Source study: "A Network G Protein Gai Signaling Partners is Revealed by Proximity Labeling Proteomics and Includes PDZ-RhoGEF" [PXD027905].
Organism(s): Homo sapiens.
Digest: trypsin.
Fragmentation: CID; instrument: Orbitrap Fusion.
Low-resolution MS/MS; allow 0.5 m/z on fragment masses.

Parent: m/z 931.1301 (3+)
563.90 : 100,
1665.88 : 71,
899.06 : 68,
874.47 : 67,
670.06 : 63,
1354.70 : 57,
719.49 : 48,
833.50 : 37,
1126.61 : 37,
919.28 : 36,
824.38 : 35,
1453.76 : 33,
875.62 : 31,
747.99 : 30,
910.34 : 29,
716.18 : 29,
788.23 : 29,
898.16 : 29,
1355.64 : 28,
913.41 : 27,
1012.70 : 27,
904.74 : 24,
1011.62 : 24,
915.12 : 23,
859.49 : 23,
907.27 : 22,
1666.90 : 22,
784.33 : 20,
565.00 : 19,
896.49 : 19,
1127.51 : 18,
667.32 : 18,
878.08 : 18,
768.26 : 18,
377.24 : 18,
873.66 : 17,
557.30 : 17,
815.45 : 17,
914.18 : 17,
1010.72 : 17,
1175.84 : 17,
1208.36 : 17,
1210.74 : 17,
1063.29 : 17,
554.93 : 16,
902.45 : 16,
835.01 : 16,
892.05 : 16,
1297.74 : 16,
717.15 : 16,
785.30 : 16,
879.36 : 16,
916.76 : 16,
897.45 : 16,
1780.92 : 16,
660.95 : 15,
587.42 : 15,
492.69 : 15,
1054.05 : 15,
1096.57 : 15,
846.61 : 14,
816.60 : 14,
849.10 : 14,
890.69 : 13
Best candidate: [TMT6plex]-FPLESAHDPDVGSNSLQTYELSR (near certain, 99%)
Mods: a TMT 6/10/11-plex tag on the N-terminus
Elemental formula: C119[13C]4H188N31[15N]O42
Monoisotopic mass: 2790.3663 Da
Mass error: +0.8 ppm
Intensity explained: 55%
Cleavages seen: 14 of 22
From protein: Protocadherin gamma-C3 (PCDHGC3, Q9UN70)
Order taken from the database: P2-L3, E4-A6, P9-D10, Y19-R23
Peak identities: y5 at 667.32, y7 at 896.49, y9 at 1096.57, y10 at 1210.74, y11 at 1297.74, y12 at 1354.70, y13 at 1453.76, y15 at 1665.88, y15++ at 833.50, y16 at 1780.92, y22++ at 1208.36, b1 at 377.24, b3 at 587.42, b6 at 874.47, b7 at 1011.62, b8 at 1126.61, b8++ at 563.90, b10++ at 670.06, b11++ at 719.49, b12++ at 747.99, b15++ at 892.05, b17++ at 1012.70, b18++ at 1063.29, y7-NH3 at 879.36, b18-H2O++ at 1054.05, b6 isotope at 875.62, b8 isotope at 1127.51, y12 isotope at 1355.64, y15 isotope at 1666.90